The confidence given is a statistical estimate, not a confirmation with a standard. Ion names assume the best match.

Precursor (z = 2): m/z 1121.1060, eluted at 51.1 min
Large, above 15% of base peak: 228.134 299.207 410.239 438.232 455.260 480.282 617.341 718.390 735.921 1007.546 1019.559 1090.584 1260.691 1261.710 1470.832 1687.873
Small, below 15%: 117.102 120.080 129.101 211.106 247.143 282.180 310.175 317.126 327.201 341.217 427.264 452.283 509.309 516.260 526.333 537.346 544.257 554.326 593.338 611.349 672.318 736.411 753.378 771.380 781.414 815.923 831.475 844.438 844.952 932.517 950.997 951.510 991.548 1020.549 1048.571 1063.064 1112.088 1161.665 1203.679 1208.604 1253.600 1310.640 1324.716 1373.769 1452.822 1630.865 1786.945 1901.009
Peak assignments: y2 +YK 310.18; y4 +GL 480.28; y5 +H 617.34; y6 +T 718.39; y7 +I 831.48; y8 +T 932.52; y9 +S 1019.56; y10 +A 1090.58; y11 +L 1203.68; y12 +G 1260.69; y13 +L 1373.77; y14 +P 1470.83; y14++ 735.92; y15 +C[+57.0215] 1630.87; y15++ 815.92; y16 +G 1687.87; y16++ 844.44; y17 +V 1786.95; y19 +GG 1901.01; y19++ 951.00; y20++ +L 1007.55; b2 +VQ 228.13; b3 +L 341.22; b5 +GG 455.26; b6 +V 554.33; b7 +G 611.35; b8 +C[+57.0215] 771.38; y1-H2O 129.10; y14-H2O 1452.82; y21-NH3++ 1063.06; b2-NH3 211.11; b5-NH3 438.23; b7-H2O 593.34; b8-H2O 753.38; b11-H2O 1020.55; a5 427.26; a6 526.33; prec-H2O++ 1112.09; int. VGC[+57.0215] 317.13; int. LGGV 327.20; int. PLGLA 452.28
Putative peptide: VQLGGVGC[+57.0215]PLGLASTITHGLYK - 99%
Mods: carbamidomethylation on C8
Elemental formula: C100H165N27O29S
Intensity explained: 78%
Bond coverage: 17 of 21
Measured neutral mass: 2240.197 Da
Stretches of unproven order: V1-Q2, G19-L20, Y21-K22

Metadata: Conditions of this sample: run type: standard. Fragmentation used: HCD. No biological sample was used; the peptides were synthesised.